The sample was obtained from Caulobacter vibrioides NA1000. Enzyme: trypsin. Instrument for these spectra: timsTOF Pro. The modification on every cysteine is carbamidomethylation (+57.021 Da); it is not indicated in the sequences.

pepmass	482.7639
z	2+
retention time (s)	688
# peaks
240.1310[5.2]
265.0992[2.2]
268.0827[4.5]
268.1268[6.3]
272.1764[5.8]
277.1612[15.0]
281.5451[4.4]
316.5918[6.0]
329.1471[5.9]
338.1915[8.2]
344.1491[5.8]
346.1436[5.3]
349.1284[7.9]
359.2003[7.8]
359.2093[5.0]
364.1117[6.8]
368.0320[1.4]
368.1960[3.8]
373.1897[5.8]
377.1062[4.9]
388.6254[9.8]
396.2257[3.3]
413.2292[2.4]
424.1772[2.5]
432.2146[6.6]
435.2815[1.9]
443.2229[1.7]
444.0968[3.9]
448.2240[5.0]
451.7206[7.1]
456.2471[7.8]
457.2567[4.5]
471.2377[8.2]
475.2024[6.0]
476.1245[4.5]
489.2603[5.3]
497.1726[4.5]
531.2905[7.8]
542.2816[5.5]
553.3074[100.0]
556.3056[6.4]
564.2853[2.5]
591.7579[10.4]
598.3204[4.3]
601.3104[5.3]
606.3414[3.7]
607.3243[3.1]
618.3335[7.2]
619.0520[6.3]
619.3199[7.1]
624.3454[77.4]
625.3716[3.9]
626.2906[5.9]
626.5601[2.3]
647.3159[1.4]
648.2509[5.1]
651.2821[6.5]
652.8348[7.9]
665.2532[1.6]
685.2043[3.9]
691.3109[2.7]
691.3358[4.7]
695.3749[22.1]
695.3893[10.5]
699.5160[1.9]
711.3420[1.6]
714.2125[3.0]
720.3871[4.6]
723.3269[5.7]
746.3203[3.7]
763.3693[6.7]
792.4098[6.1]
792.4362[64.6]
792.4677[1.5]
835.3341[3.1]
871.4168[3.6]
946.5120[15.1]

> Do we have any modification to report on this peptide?
No, nothing to report.

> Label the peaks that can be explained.
277.1612 (y5^2); 359.2003 (y3); 531.2905 (int(PAAPPP)); 553.3074 (y5); 606.3414 (y6-18); 607.3243 (y6-17); 624.3454 (y6); 695.3893 (y7); 792.4362 (y8)

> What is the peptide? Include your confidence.
ATPAAPPPSR (99%)

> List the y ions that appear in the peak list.
y3, y5, y6, y7 and y8.

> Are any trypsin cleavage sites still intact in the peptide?
Count: 0.

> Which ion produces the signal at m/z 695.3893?
What appears at m/z 695.3893 is y7, namely the last 7 residues (AAPPPSR), charge 1+.